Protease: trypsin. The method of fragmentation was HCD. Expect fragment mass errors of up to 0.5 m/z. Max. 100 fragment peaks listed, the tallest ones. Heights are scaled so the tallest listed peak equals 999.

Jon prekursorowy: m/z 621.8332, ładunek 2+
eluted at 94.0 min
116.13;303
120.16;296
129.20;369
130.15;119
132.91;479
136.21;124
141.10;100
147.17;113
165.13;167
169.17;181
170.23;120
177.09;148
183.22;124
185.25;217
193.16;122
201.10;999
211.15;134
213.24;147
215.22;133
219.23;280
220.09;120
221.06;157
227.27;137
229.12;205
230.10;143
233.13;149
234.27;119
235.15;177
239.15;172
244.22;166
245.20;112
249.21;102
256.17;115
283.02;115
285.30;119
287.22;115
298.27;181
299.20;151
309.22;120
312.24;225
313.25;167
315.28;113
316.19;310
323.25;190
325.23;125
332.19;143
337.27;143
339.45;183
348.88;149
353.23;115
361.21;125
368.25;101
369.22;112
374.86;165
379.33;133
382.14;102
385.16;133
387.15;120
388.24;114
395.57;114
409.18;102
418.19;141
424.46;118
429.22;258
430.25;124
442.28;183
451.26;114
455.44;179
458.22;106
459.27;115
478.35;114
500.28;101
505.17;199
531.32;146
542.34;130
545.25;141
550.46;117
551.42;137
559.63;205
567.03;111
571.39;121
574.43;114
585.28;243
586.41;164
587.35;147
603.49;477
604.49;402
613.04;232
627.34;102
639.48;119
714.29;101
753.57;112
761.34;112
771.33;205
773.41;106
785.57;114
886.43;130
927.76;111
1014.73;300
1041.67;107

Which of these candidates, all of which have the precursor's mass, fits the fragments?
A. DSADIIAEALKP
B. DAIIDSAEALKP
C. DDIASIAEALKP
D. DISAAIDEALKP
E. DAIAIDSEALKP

Best fit: D
How many b and y ions does each candidate match? 3 for A, 3 for B, 3 for C, 12 for D and 3 for E.

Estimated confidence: very high, 99%
Interpreted peaks:
* 116.13 = y1
* 201.10 = a2
* 211.15 = b2-H2O
* 229.12 = b2
* 244.22 = y2
* 298.27 = b3-H2O
* 316.19 = b3
* 369.22 = b4-H2O
* 387.15 = b4
* 458.22 = b5
* 571.39 = b6
* 613.04 = precursor-H2O 2+
* 785.57 = y7
* 886.43 = b9
* 1014.73 = y10